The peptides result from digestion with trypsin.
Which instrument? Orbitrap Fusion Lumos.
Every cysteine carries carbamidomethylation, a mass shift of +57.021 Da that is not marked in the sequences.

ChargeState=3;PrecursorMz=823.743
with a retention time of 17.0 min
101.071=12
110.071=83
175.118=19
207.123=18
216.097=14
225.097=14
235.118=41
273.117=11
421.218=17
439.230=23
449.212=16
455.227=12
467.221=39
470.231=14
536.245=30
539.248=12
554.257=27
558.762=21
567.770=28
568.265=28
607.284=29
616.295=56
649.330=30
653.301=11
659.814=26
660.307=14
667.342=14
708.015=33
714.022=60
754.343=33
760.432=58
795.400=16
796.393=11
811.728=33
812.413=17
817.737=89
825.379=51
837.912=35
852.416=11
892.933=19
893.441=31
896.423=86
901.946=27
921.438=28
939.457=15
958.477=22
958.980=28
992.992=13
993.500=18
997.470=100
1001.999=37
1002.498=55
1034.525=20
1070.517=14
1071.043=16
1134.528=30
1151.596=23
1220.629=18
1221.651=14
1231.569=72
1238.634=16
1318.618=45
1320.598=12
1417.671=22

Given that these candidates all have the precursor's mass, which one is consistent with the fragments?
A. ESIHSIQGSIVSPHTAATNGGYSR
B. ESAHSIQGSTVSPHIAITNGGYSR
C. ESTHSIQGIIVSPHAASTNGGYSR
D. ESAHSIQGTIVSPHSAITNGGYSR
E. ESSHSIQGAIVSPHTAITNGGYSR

Answer: A
Compare the matched b and y ions: 28 for A, 5 for B, 4 for C, 4 for D and 5 for E.

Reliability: 99%
Interpreted peaks: 101.071 -> imm Q, 110.071 -> imm H, 175.118 -> y1, 207.123 -> internal PH-CO, 216.097 -> internal TN, 225.097 -> internal HS, 235.118 -> internal PH, 273.117 -> internal QGS, 421.218 -> internal VSPH, 439.230 -> a4, 449.212 -> b4-H2O, 467.221 -> b4, 470.231 -> b9++, 536.245 -> b5-H2O, 539.248 -> y5, 554.257 -> b5, 558.762 -> y11-H2O++, 567.770 -> y11++, 607.284 -> y12-H2O++, 616.295 -> y12++, 649.330 -> b6-H2O, 653.301 -> y6, 659.814 -> y13++, 667.342 -> b6, 714.022 -> y21+++, 754.343 -> y7, 795.400 -> b7, 817.737 -> precursor-H2O+++, 825.379 -> y8, 837.912 -> y17++, 852.416 -> b8, 892.933 -> y18-H2O++, 893.441 -> y18-NH3++, 896.423 -> y9, 901.946 -> y18++, 921.438 -> b9-H2O, 939.457 -> b9, 958.477 -> y19++, 958.980 -> y19++ 13C, 992.992 -> y20-H2O++, 993.500 -> y20-NH3++, 997.470 -> y10, 1001.999 -> y20++, 1002.498 -> y20++ 13C, 1034.525 -> b10-H2O, 1070.517 -> y21++, 1134.528 -> y11, 1151.596 -> b11, 1220.629 -> b12-H2O, 1231.569 -> y12, 1238.634 -> b12, 1318.618 -> y13, 1417.671 -> y14